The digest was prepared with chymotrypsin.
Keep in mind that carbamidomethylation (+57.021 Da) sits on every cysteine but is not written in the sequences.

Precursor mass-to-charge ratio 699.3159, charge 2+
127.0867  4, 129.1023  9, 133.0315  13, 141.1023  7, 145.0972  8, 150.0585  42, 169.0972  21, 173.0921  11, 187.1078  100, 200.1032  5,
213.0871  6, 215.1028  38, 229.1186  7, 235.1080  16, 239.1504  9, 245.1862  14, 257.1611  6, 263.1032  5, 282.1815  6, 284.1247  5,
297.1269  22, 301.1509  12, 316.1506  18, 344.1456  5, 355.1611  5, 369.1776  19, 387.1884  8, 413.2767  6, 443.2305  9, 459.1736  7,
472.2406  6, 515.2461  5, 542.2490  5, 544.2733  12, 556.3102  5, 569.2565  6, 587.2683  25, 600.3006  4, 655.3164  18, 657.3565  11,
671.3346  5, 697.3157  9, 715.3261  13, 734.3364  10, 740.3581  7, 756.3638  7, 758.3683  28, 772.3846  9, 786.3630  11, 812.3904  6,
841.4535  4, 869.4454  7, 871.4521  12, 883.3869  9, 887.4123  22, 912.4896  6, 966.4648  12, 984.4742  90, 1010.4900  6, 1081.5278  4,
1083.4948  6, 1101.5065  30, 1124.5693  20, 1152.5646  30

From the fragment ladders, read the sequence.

Precursor m/z 699.3159 at 2+ works out to 1396.617 Da neutral mass.

y series read C-terminus first; origin at water plus a proton (19.018):
y1 150.0585: +131.0407 = M
y2 297.1269: +147.0684 = F
y 883.3869: +586.2600 = a gap, left open
Delta mass, final y ion to intact peptide (MH+): 514.24 = a gap, left open

b series, N-terminal residue first, counted from a proton (1.007):
b2 215.1028: +214.0955 = possibly D + V (order not shown)
b3 316.1506: +101.0478 = T
b4 387.1884: +71.0378 = A
b5 515.2461: +128.0577 = Q
b7 758.3683: +243.1222 = possibly D + K, or R + S (order not shown)
b8 871.4521: +113.0838 = L/I
b10 1101.5065: +230.0544 = perhaps D + D
MH+ less water exceeds the last b ion by 278.11, corresponding to possibly D + Y, or F + M (order not shown)

Putting the steps together: [gap 214.0955]TAQ[gap 243.1222]L[gap 230.0544]FM. This is not a full sequence. Mass does not tell L from I, so L stands for either.

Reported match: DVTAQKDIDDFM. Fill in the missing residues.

DV accounts for the 214.0955 gap (calc. 214.095).
KD accounts for the 243.1222 gap (calc. 243.122).
DD accounts for the 230.0544 gap (calc. 230.054).
Peptide mass: 1396.618 Da (calculated).

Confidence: confident, 99%
Annotation:
150.0585	y1
297.1269	y2
883.3869	y7
215.1028	b2
316.1506	b3
387.1884	b4
515.2461	b5
758.3683	b7
871.4521	b8
1101.5065	b10
369.1776	b4-H2O
740.3581	b7-H2O
1083.4948	b10-H2O
542.2490	b10-H2O++
187.1078	a2
301.1509	internal TAQ
344.1456	internal DID
459.1736	internal DIDD
472.2406	internal KDID